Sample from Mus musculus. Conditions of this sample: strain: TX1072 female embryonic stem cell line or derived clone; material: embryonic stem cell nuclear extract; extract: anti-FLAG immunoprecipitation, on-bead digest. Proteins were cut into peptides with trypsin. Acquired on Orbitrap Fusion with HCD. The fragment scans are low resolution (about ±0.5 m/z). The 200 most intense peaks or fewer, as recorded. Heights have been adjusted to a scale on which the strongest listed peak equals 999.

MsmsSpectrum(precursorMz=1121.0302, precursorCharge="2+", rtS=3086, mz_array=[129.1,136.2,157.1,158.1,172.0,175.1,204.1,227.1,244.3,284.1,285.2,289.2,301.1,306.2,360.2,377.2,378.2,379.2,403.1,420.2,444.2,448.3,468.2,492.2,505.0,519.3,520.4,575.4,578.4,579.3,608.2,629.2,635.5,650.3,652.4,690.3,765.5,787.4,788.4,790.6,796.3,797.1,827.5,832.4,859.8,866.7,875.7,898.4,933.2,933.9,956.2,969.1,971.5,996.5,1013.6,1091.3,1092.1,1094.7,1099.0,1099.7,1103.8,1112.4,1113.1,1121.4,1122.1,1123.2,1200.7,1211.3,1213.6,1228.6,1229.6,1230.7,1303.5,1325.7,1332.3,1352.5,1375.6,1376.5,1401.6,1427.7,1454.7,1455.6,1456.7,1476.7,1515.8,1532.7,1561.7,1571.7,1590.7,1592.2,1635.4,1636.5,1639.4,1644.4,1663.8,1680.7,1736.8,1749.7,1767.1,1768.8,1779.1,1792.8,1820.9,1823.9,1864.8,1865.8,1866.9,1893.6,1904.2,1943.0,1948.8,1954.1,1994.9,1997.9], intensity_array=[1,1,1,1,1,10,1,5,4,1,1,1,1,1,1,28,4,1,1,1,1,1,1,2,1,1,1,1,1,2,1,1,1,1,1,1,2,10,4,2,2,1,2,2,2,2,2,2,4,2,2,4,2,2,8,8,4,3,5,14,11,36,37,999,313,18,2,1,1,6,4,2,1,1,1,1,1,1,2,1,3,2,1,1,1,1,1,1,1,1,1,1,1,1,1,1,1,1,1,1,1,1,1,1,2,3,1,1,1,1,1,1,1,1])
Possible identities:
* SRGFGFITFTNPEHASDAMR (firm)
Chemical formula: C98H145N29O30S
Theoretical neutral mass: 2240.0433 Da
Intensity explained: 8%
Bonds covered: 14 of 19
Observed mass: 2240.046 Da
Order not shown by the fragments: S1-R2, G5-F6, F9-P12
Peak labels: y1 175.1, y2 306.2, y3 377.2, y4 492.2, y5 579.3, y6 650.3, y7 787.4, y12 1375.6, y13 1476.7, b2 244.3, b3 301.1, b4 448.3, b6 652.4, b7 765.5, b12 1325.7, b13 1454.7, b17 1864.8, b17^2 933.2, y1-18 157.1, y1-17 158.1, y2-17 289.2, y3-17 360.2, y8-18 898.4, b2-17 227.1, b3-17 284.1, b6-17 635.5, a4 420.2, a11 1200.7, parent-18^2 1112.4, y3+i 378.2, y7+i 788.4, y12+i 1376.5, b13+i 1455.6